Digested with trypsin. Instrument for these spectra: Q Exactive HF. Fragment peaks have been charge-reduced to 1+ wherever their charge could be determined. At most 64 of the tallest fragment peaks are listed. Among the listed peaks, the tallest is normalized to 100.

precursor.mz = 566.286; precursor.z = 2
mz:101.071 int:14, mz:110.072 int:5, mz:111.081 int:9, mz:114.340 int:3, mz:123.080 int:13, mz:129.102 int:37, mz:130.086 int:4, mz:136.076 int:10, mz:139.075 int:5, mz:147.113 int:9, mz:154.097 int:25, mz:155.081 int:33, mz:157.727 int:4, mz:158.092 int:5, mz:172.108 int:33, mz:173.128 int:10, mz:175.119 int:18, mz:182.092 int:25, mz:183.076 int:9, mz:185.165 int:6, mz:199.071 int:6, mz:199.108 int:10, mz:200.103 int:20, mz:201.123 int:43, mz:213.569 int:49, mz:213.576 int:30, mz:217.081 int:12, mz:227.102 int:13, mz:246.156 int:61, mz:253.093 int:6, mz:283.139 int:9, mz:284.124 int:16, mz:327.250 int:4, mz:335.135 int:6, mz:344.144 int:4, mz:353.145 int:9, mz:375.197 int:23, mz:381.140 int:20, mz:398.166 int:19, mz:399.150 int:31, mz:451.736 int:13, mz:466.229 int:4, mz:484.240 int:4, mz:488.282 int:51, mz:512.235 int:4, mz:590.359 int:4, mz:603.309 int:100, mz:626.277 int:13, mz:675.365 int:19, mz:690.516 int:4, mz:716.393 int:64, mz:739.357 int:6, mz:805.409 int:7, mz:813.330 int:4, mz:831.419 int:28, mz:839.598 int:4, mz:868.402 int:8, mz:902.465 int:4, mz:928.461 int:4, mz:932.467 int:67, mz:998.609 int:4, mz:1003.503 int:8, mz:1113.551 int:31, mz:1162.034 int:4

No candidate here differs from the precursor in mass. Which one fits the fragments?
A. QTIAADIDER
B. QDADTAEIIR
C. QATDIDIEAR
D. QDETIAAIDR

Best fit: C
b and y ions matched in the spectrum: 4 for A, 2 for B, 10 for C and 2 for D.

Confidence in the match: 99%
Peak assignments: a1 (101.071), y1-NH3 (158.092), a2 (172.108), y1 (175.119), b2-H2O (182.092), b2-NH3 (183.076), internal TD-H2O (199.071), b2 (200.103), internal TD (217.081), y2 (246.156), b3-H2O (283.139), b3-NH3 (284.124), internal DID (344.144), y3 (375.197), b4-H2O (398.166), b4-NH3 (399.150), y4 (488.282), b5-NH3 (512.235), y5 (603.309), b6-H2O (626.277), y6 (716.393), b7-H2O (739.357), y7 (831.419), b8-H2O (868.402), y8 (932.467), y9 (1003.503)